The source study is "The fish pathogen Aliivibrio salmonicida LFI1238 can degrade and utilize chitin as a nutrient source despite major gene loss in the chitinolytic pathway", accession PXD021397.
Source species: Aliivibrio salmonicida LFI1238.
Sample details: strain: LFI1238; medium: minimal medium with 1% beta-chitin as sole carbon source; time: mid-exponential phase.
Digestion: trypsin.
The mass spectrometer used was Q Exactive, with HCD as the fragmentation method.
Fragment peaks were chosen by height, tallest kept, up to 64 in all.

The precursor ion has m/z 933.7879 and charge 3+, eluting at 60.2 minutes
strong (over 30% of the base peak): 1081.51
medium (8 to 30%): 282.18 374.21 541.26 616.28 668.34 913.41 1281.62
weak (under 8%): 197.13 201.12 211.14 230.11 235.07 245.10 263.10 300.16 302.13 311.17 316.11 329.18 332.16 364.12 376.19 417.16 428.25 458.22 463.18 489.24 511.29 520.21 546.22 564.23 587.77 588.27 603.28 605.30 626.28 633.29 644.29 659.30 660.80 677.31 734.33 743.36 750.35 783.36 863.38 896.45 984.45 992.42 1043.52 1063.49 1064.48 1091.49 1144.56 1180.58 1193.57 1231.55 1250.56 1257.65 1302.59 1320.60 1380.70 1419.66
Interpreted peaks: 197.13 = int(VP) | 201.12 = int(VT) | 230.11 = int(TGA) | 263.10 = int(DF) | 300.16 = int(LGE) | 302.13 = b3 | 316.11 = int(AED) | 329.18 = int(VTGA) | 332.16 = int(PAY) | 374.21 = y3 | 376.19 = int(DFL) | 417.16 = b4 | 463.18 = int(AEDF) | 489.24 = y4 | 541.26 = y9²⁺ | 546.22 = b5-H2O | 564.23 = b5 | 603.28 = y5 | 659.30 = b6-H2O | 677.31 = b6 | 734.33 = b7 | 750.35 = y6 | 863.38 = b8 | 913.41 = y7 | 984.45 = y8 | 992.42 = b9 | 1063.49 = y9-H2O | 1064.48 = y9-NH3 | 1081.51 = y9 | 1091.49 = b10 | 1180.58 = y10 | 1231.55 = b12-H2O | 1281.62 = y11 | 1302.59 = b13-H2O | 1320.60 = b13 | 1380.70 = y12 | 1419.66 = b14
Candidate: TAEDFLGEEVTGAVVTVPAYFNDAQR - 0.99
PTMs: none
Molecular formula: C124H187N31O43
Mass error: +0.7 ppm
Share of listed intensity explained: 73%
Cleavages seen: 19 of 25
Organism: Aliivibrio salmonicida
Observed mass: 2798.342 Da
Order not shown by the fragments: T1-E3, T11-A13, A24-R26